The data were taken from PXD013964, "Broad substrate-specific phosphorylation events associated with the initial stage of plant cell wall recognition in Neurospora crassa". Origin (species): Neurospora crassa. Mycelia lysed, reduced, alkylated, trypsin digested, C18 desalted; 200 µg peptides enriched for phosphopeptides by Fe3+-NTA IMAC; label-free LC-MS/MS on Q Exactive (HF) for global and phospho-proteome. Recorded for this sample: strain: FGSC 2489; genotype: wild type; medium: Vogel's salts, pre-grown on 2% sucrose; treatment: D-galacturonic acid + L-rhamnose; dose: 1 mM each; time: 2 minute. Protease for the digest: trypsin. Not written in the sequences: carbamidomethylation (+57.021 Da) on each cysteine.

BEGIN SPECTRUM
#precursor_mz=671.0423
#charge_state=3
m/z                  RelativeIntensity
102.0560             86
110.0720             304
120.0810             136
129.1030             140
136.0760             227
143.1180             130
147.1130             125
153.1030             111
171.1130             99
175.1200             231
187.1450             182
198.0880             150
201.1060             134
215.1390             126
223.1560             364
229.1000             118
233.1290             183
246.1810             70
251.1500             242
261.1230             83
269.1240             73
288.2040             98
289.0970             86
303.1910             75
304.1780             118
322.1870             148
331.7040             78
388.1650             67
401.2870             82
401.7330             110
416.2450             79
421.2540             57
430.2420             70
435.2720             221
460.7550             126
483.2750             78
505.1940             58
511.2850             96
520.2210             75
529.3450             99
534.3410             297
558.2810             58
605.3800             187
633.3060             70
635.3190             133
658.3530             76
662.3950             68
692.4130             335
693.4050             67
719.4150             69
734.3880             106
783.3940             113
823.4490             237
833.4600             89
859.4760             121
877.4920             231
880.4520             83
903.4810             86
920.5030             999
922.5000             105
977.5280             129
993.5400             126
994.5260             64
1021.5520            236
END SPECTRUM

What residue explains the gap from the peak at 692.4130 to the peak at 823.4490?
The gap comes to 131.0360. The residue that fits is methionine (M), residue mass 131.0405.

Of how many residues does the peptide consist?
It has 19 residues.

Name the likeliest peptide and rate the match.
1. HIALVAGGTGITPMYQLIR (0.99)

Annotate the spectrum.
175.1200 = y1, 288.2040 = y2, 401.2870 = y3, 529.3450 = y4, 692.4130 = y5, 823.4490 = y6, 920.5030 = y7, 460.7550 = y7²⁺, 1021.5520 = y8, 511.2850 = y8²⁺, 251.1500 = b2, 322.1870 = b3, 435.2720 = b4, 534.3410 = b5, 605.3800 = b6, 303.1910 = b6²⁺, 662.3950 = b7, 331.7040 = b7²⁺, 719.4150 = b8, 877.4920 = b10, 903.4810 = y7-NH3, 304.1780 = b3-H2O, 401.7330 = b9-H2O²⁺, 859.4760 = b10-H2O, 430.2420 = b10-H2O²⁺, 223.1560 = a2, 143.1180 = int(VA-CO), 171.1130 = int(VA), 187.1450 = int(IT-CO), 201.1060 = int(PM-CO), 215.1390 = int(IT), 229.1000 = int(PM), 520.2210 = int(PMYQ), 633.3060 = int(PMYQL), 110.0720 = imm H, 136.0760 = imm Y

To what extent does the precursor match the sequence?
A theoretical m/z of 671.0434 puts the error at -1.7 ppm.

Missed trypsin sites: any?
Zero missed sites.